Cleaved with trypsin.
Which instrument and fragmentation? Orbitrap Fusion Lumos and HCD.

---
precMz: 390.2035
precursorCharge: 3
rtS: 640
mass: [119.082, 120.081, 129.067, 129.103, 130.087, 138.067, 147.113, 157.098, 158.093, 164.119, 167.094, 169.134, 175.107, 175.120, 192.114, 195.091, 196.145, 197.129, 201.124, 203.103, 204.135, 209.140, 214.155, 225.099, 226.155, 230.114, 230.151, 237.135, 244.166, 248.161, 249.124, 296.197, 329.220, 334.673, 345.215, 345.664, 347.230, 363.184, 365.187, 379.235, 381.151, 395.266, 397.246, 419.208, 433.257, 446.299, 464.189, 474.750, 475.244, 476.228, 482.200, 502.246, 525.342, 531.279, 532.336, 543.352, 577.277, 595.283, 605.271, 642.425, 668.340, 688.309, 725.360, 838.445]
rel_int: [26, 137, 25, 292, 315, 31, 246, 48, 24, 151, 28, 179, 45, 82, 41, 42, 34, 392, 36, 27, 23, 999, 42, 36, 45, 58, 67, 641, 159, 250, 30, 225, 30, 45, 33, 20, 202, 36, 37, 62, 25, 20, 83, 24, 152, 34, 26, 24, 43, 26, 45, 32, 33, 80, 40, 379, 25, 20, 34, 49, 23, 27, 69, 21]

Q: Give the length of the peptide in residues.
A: 11 amino acid residues.

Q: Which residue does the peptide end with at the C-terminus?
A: Lysine (K)

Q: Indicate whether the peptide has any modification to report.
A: The answer is no.

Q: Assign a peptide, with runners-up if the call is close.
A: TTQIGHGETPK
Certainty: high

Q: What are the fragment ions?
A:
y1-H2O+ 129.103
y1-NH3+ 130.087
y1+ 147.113
a2+ 175.107
b2+ 203.103
y2-H2O+ 226.155
y2+ 244.166
y6++ 334.673
y3+ 345.215
y7++ 363.184
y9-H2O++ 474.750
y9-NH3++ 475.244
y5+ 531.279
y6+ 668.340
y7+ 725.360
y8+ 838.445
Probably mixed in: HVPVVTK (2+, m/z 390.24): b2+ 237.135, y2+ 248.161, y3+ 347.230, b4+ 433.257, y4+ 446.299, y5+ 543.352, y6+ 642.425